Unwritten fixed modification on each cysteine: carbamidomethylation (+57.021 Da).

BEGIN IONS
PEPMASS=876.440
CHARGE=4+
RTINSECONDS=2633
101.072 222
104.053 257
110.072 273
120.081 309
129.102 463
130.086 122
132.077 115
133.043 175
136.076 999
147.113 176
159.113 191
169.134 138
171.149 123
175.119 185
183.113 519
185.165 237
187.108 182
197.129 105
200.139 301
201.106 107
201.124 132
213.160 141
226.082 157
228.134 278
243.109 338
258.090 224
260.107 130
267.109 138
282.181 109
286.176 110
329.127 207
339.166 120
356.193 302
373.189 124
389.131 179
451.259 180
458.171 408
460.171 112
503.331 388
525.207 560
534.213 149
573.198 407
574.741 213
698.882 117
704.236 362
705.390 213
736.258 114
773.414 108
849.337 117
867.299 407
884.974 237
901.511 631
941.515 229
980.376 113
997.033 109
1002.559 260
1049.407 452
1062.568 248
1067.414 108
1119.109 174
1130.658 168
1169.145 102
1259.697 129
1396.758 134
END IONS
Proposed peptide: MPCAEDYLSVVLNQLCVLHEKTPVSDRVTK at M+1 0.75; else MPCAEDYLSVVLNQ(+0.98)LCVLHEKTPVSDRVTK 0.05; else MPCAEDYLSVVLN(+0.98)QLCVLHEKTPVSDRVTK 0.05
Measured neutral mass: 3501.731 Da (M+1 peak)
Peak labels for the first candidate: 136.076 = Y immonium, 901.511 = y8, 183.113 = internal-LS-H2O, 129.102 = y1-H2O, 1049.407 = b9-H2O, 458.171 = internal-PCAE, 573.198 = internal-PCAED, 867.299 = b7, 503.331 = y4, 704.236 = b6, 243.109 = internal-NQ, 356.193 = internal-LNQ, 200.139 = internal-LN-CO, 228.134 = internal-LN, 110.072 = H immonium, 1002.559 = y9, 104.053 = M immonium, 1062.568 = y18^2+, 185.165 = internal-VL-CO, 884.974 = y15^2+, 941.515 = y16^2+, 258.090 = internal-PC, 101.072 = Q immonium, 705.390 = y6, 329.127 = internal-PCA, 159.113 = internal-SV-CO, 187.108 = internal-SV, 451.259 = y8^2+, 389.131 = b3, 147.113 = y1, 133.043 = C(cam) immonium, 1119.109 = y19^2+, 1130.658 = y10, 213.160 = internal-VL, 169.134 = internal-PV-CO, 267.109 = internal-HE, 1396.758 = y12, 201.124 = internal-LS, 260.107 = internal-CV, 1259.697 = y11, 373.189 = internal-LCV, 130.086 = y1-NH3, 698.882 = y12^2+, 736.258 = internal-PCAEDY, 460.171 = b4, 286.176 = internal-SVV, 997.033 = y17-NH3^2+, 1067.414 = b9, 201.106 = a2, 197.129 = internal-PV

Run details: Organism of origin: Homo sapiens. Experimental condition: material: breast tumor biopsy tissue; clinical group: breast adenocarcinoma. Protease: trypsin. The experiment used HCD for fragmentation.